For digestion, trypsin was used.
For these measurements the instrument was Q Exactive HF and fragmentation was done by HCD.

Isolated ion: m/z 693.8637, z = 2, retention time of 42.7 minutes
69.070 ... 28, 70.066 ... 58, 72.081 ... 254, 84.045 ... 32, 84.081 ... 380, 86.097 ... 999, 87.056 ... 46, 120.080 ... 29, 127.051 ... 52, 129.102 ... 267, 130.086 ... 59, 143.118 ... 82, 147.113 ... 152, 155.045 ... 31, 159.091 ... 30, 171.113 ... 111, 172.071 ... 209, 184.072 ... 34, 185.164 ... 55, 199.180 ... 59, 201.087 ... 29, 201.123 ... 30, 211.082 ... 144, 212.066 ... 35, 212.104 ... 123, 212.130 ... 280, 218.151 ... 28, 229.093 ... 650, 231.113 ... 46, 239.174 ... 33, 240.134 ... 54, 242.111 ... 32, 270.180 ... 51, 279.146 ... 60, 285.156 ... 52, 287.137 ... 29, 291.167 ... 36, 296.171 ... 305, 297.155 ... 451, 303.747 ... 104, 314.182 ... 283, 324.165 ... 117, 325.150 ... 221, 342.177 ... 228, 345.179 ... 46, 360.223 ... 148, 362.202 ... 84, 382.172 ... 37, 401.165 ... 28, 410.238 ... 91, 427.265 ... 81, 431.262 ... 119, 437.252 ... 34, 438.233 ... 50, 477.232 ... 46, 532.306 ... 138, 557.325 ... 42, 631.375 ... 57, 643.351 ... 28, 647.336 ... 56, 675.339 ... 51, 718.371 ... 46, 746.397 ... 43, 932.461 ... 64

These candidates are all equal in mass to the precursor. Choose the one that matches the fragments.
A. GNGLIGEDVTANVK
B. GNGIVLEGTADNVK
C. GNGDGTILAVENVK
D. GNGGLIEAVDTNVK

Best fit: A

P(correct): 0.99
Ion assignments: {"immonium L/I": 86.097, "b3": 229.093, "immonium K-NH3": 84.081, "a4": 314.182, "y1-H2O": 129.102, "immonium V": 72.081, "b4": 342.177, "b4-NH3": 325.150, "b2": 172.071, "y1": 147.113, "y3": 360.223, "b3-H2O": 211.082, "y5": 532.306, "y4": 431.262, "b4-H2O": 324.165, "int(GL)": 171.113, "int(GL-CO)": 143.118, "y9": 932.461, "y1-NH3": 130.086, "y6": 631.375, "int(NGL)": 285.156, "y8 2+": 438.233, "immonium N": 87.056, "y7": 746.397, "b3-NH3": 212.066, "b5-H2O": 437.252, "immonium E-H2O": 84.045, "b2-NH3": 155.045, "int(VT)": 201.123, "int(GEDV)": 401.165}
Further peaks fit a co-eluting peptide: KTDLVIAGIDAGSK (2+), giving y3 291.167, b3 345.179, y4 362.202, y5 477.232, b5 557.325, y7 647.336, y8 718.371